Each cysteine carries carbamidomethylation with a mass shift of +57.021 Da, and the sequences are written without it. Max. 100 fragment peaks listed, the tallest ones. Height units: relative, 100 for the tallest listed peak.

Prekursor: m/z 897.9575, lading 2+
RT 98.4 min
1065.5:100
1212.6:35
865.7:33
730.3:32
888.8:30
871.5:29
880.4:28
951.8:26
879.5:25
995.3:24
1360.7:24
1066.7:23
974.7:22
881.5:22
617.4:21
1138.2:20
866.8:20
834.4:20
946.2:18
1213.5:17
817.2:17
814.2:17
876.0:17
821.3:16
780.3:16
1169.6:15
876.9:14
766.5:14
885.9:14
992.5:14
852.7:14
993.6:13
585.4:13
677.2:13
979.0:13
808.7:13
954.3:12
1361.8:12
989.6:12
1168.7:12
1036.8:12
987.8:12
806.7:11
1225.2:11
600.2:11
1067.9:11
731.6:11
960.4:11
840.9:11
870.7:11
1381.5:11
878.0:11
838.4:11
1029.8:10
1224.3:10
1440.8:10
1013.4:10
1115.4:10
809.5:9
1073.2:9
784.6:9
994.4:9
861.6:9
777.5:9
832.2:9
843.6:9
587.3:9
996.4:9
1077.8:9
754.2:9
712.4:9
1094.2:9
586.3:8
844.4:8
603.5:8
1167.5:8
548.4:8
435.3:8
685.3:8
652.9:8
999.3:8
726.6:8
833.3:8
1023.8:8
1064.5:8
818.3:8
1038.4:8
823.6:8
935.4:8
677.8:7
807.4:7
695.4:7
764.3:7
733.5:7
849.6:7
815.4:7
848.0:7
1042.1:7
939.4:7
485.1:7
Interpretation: GALLDLFPM[Oxidation]GSELPYR (confidence 0.99)
Formula: C82H127N19O24S
Explained intensity: 20%
Source protein: Transcription-repair-coupling factor (mfd, P30958)
Protein positions: 166-181
Neutral mass: 1793.900 Da
What each peak is: 435.3 y3+, 548.4 y4+, 712.4 b7-H2O+, 730.3 b7+, 764.3 y6+, 777.5 y13++, 821.3 y7+, 1065.5 y9+, 1212.6 y10+, 1213.5 y10+ isotope, 1360.7 b13+, 1361.8 b13+ isotope

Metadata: Material from Escherichia coli was analysed. enzyme=trypsin. Fragmentation type: CID. MS2 resolution: low (0.5 m/z tolerance).